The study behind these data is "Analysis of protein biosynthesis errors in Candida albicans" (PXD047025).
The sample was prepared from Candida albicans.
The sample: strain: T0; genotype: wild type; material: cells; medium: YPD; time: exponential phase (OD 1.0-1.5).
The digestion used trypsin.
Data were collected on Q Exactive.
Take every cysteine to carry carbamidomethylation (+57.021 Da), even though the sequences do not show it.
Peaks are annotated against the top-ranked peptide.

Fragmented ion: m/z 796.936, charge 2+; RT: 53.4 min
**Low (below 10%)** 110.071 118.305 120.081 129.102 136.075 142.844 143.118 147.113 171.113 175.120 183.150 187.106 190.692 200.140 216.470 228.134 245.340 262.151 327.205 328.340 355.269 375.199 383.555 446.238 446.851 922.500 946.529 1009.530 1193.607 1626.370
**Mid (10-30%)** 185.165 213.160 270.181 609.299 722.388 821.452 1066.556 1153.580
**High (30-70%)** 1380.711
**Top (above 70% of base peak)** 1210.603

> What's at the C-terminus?
Residue: arginine (R).

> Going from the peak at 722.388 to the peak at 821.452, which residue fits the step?
Measured gap 99.064 versus residue mass 99.068: a match to valine (V).

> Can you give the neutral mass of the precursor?
Applying (m/z − 1.00728) × 2 yields 1591.857 Da.

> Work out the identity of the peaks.
175.120 is y1 +R, 375.199 is y3 +AE, 446.238 is y4 +A, 609.299 is y5 +Y, 722.388 is y6 +I, 821.452 is y7 +V, 922.500 is y8 +T, 1009.530 is y9 +S, 1066.556 is y10 +G, 1153.580 is y11 +S, 1210.603 is y12 +G, 1380.711 is y14 +GI, 213.160 is b2 +VI, 270.181 is b3 +G, 185.165 is a2, 143.118 is int(IG-CO), 171.113 is int(IG), 228.134 is int(GIG), 136.075 is imm(Y)

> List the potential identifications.
VIGIGSGSTVIYAAER
Assignment confidence: very strong